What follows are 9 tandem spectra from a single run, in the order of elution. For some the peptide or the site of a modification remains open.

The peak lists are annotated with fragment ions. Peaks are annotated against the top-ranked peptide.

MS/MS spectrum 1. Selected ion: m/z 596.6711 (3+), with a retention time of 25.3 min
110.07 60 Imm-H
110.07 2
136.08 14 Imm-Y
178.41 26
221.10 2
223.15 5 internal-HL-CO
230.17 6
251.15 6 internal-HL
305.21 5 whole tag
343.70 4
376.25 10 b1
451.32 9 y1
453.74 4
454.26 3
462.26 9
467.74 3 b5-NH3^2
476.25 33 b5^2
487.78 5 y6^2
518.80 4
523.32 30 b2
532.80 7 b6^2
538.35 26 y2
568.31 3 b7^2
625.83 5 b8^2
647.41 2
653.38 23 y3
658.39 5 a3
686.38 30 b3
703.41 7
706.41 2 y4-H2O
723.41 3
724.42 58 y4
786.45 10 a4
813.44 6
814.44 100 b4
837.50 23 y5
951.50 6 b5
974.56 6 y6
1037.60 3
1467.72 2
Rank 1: [TMTpro]-AFYQHLADSK[TMTpro]
Conf.: 99%
PTMs: a TMTpro tag on the N-terminus and a TMTpro tag on K10
Protein: Antithrombin-III (SERPINC1, P41361)
Neutral mass: 1786.991 Da

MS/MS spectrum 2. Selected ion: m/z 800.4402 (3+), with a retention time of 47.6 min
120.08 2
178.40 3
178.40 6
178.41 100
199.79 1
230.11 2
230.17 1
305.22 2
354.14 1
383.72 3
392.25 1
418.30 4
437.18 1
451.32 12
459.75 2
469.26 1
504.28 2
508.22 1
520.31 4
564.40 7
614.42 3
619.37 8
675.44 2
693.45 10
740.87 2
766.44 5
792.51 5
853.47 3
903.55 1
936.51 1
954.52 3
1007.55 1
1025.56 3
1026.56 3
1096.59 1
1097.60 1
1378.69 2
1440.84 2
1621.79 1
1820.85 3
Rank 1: unassigned
Neutral mass: 2398.299 Da

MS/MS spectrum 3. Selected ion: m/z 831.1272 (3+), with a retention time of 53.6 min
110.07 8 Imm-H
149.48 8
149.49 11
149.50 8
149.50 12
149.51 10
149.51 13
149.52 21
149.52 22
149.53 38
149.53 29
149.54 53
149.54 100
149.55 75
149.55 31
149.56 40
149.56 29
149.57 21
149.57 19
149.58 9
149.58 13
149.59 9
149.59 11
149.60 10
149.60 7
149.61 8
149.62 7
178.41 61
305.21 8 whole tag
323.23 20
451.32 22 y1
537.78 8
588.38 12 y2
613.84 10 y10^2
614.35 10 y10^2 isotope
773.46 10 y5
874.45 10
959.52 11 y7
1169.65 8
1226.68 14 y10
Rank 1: [TMTpro]-PGSPFQFTVGPLGEGGAHK[TMTpro]
Conf.: 90%
PTMs: a TMTpro tag on the N-terminus and a TMTpro tag on K19
Neutral mass: 2490.360 Da

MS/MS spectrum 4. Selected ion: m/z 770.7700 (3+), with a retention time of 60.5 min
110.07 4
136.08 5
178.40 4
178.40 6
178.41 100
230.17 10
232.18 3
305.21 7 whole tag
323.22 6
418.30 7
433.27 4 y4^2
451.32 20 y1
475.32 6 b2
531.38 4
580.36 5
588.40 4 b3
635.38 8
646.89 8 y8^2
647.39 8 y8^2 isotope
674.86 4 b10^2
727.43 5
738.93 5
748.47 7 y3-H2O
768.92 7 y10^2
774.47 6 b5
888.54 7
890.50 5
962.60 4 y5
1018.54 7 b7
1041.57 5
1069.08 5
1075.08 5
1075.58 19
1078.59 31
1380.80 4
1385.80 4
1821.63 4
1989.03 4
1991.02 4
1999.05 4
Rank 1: [TMTpro]-GILADEDSSRPVW[Oxidation]LK[TMTpro]
Conf.: 70%
Other contenders: another sequence or form [30%]
Neutral mass: 2309.288 Da

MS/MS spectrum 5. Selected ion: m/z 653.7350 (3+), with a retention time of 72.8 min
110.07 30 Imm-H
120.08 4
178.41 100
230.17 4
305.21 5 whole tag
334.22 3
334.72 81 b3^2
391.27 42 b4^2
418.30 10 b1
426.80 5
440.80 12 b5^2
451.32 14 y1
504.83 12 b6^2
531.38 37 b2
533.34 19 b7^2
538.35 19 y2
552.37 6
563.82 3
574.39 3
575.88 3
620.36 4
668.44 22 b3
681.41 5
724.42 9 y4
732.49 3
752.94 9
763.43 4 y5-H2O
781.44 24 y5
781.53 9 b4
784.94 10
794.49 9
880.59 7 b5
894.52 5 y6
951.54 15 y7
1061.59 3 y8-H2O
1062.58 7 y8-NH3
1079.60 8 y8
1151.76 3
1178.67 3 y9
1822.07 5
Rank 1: [TMTpro]-LIHLVQGLGADSK[TMTpro]
Conf.: 99%
PTMs: a TMTpro tag on the N-terminus and a TMTpro tag on K13
Protein: Importin-11 (IPO11, Q9UI26)
Neutral mass: 1958.183 Da

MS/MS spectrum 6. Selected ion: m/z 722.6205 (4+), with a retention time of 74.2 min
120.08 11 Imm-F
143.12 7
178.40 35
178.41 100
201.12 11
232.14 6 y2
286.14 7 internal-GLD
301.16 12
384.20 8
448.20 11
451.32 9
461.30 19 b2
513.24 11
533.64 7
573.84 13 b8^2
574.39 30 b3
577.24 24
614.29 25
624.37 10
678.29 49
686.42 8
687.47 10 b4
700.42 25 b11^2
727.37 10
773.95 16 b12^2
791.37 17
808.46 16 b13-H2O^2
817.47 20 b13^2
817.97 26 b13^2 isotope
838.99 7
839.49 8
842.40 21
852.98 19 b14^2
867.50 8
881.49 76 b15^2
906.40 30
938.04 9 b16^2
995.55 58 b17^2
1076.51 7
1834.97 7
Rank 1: [TMTpro]-GVILTSDRPGVFSAGLDLTEM[Dioxidation]C[Carbamidomethyl]GR
Conf.: 85%
Other contenders: another sequence or form [15%]
PTMs: a TMTpro tag on the N-terminus, dioxidation on M21 and carbamidomethylation on C22
Protein: Enoyl-CoA delta isomerase 1, mitochondrial (ECI1, P42126)
Neutral mass: 2886.453 Da

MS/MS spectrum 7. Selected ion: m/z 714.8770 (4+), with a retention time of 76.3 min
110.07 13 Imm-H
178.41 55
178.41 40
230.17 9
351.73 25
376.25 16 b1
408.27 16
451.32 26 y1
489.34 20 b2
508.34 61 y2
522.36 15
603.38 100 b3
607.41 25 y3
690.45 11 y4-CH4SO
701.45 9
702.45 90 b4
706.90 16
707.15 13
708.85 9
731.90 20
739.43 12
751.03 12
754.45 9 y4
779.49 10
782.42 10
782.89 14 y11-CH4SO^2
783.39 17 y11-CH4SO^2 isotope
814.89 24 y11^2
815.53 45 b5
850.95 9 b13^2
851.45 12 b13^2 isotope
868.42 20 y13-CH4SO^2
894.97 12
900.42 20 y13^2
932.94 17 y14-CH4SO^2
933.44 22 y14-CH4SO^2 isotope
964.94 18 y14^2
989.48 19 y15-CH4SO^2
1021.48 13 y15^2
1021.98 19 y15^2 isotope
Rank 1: [TMTpro]-AINVLLEGNPDTHSWEM[Oxidation]VGK[TMTpro] with a sodium ion in place of a proton (+21.982 Da) (unlocalised)
Conf.: 90%
Protein: Ubiquitin-associated protein 2-like (UBAP2L, Q14157)
Neutral mass: 2855.479 Da

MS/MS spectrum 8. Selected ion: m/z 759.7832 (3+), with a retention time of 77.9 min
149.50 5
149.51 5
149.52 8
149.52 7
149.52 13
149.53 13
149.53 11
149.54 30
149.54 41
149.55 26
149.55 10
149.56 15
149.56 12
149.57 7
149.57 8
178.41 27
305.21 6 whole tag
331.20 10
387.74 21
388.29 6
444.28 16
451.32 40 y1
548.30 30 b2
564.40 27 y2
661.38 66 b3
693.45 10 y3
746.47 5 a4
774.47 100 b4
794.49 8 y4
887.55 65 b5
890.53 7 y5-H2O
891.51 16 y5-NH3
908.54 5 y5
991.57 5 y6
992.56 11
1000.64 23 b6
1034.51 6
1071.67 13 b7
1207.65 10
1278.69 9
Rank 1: [TMTpro]-NEIIILANTT[Dehydrated]NTELK[TMTpro]
Conf.: 60%
Other contenders: [TMTpro]-NEIIILANT[Dehydrated]TNTELK[TMTpro] [30%]
The fragments leave the site open.
Protein: Twinfilin-1 (TWF1, Q12792)
Neutral mass: 2276.328 Da

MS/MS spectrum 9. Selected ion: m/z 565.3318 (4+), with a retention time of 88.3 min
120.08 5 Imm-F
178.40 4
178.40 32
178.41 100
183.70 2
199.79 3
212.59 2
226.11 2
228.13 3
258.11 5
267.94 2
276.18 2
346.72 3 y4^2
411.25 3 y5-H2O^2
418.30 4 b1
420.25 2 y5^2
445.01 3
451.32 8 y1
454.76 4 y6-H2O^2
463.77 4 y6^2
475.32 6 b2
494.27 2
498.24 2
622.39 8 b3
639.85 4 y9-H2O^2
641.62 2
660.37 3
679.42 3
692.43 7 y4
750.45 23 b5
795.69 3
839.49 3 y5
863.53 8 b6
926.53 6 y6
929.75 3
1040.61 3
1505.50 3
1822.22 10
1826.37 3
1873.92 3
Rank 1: [TMTpro]-LGFAGLVQEISFGT[Dehydrated]TK[TMTpro]
Conf.: 45%
Other contenders: [TMTpro]-LGFAGLVQEISFGTT[Dehydrated]K[TMTpro] [45%]
The fragments leave the site open.
Protein: T-complex protein 1 subunit epsilon (CCT5, P48643)
Neutral mass: 2257.298 Da

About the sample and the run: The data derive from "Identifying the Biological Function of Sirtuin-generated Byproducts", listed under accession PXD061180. The sample is from Homo sapiens. The sample: strain: HCT116; material: cell lysate; extract: soluble fraction after 48-58 °C heat gradient; multiplexed treatments: water control, O-acetyl-ADP-ribose, ADP-ribose, nicotinamide, NAD, AMP (1 mM each). Enzymatic digestion was performed using trypsin. The mass spectrometer used was Orbitrap Fusion Lumos, with HCD as the fragmentation method.